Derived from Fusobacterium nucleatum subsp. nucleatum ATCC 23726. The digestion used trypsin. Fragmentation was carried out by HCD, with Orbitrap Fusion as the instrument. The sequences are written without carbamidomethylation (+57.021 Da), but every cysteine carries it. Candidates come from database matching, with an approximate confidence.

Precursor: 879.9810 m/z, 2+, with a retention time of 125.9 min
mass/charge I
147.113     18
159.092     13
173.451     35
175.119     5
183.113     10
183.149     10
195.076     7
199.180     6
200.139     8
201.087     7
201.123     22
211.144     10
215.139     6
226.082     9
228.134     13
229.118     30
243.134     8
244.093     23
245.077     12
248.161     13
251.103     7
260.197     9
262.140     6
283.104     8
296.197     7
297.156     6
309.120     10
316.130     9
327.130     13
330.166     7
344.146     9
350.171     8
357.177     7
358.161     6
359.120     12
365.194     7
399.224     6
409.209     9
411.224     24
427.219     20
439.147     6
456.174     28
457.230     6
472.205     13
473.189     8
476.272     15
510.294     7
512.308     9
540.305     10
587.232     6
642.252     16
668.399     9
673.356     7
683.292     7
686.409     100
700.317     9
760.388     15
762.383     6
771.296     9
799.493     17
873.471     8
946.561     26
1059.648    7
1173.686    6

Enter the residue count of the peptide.
Length: 15 residues.

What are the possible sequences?
IDIDENIFIPLSELK
Estimated confidence: 0.99
Runners-up: none found

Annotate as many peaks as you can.
147.113 -> y(1) +K, 260.197 -> y(2) +L, 476.272 -> y(4) +SE, 686.409 -> y(6) +PL, 799.493 -> y(7) +I, 946.561 -> y(8) +F, 1059.648 -> y(9) +I, 1173.686 -> y(10) +N, 229.118 -> b(2) +ID, 457.230 -> b(4) +ID, 700.317 -> b(6) +EN, 668.399 -> y(6)-H2O, 683.292 -> b(6)-NH3, 201.123 -> a(2), 330.166 -> internal-LSE, 344.146 -> internal-DID, 357.177 -> internal-ENI, 358.161 -> internal-IDE, 359.120 -> internal-DEN, 427.219 -> internal-PLSE, 472.205 -> internal-IDEN, 473.189 -> internal-DIDE, 540.305 -> internal-PLSEL

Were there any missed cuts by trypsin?
Count: 0.

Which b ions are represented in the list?
b2, b4 and b6.